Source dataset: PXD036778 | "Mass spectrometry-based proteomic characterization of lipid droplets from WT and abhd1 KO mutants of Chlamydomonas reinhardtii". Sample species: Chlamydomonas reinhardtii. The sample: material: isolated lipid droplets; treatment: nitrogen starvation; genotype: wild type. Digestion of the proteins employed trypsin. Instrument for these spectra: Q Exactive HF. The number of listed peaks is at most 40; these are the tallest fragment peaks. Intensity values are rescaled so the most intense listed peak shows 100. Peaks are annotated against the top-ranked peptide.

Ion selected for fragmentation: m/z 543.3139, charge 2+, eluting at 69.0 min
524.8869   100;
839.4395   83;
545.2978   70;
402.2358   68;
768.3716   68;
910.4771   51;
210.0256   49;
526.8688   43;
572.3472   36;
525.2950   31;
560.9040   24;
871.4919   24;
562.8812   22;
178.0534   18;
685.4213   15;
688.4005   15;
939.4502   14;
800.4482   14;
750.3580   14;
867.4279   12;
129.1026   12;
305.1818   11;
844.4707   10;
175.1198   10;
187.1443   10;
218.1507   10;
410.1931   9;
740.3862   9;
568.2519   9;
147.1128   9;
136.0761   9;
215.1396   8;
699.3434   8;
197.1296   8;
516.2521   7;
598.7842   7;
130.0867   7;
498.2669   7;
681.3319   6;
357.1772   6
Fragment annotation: y(1)+ = 147.1128, y(2)+ = 218.1507, y(3)+ = 305.1818, y(4)+ = 402.2358, y(6)+ = 572.3472, y(7)+ = 685.4213, y(8)+ = 800.4482, y(9)+ = 871.4919, b(2)+ = 215.1396, y(1)-H2O+ = 129.1026, y(1)-NH3+ = 130.0867, b(2)-H2O+ = 197.1296, a(2)+ = 187.1443, int ADIG = 357.1772
Putative IDs: {"LTADIGLPSAK": "99%"}
PTMs: none
Molecular formula: C48H84N12O16
Monoisotopic mass: 1084.6128 Da
Share of listed intensity explained: 25%
Backbone bonds with an ion: 8 of 10
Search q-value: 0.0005